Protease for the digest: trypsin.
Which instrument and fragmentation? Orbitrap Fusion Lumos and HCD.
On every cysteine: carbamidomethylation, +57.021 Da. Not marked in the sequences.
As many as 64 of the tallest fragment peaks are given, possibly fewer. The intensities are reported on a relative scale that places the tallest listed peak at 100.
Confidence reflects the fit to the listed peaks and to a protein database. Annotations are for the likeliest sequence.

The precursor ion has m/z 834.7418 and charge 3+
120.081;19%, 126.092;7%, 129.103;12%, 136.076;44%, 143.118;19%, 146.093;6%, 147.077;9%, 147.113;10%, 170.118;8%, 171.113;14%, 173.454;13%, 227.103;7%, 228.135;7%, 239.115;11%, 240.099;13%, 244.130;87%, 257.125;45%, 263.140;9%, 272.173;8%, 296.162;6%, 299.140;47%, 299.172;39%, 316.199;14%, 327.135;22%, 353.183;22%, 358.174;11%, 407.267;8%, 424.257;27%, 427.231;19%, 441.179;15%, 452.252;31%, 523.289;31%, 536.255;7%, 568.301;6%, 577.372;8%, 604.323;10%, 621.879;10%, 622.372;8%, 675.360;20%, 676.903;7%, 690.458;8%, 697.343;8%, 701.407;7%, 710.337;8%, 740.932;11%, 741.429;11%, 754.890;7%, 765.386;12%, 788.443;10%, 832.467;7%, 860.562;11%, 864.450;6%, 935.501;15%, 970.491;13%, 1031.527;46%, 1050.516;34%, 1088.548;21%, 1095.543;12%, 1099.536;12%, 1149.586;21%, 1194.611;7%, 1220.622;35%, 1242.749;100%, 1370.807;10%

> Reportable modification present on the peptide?
No modification to report.

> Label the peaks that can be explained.
272.173 y2, 604.323 y5, 675.360 y6, 788.443 y7, 1095.543 y9, 1194.611 y10, 754.890 y13++, 1031.527 y18++, 1088.548 y19++, 327.135 b2, 441.179 b3, 299.140 a2, 299.172 int(IAN), 120.081 immonium F, 136.076 immonium Y

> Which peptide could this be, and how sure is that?
YYNPEDLVGKEVCFIANFAPR (prob. 99%)

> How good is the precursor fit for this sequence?
Compared with the calculated m/z (834.7423), the error amounts to -0.5 ppm.

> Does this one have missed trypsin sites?
missed=1; after K10.

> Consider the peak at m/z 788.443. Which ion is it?
m/z 788.443 is assigned as y7, that is, the last 7 residues (IANFAPR), charge 1+.

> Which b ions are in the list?
b2 and b3.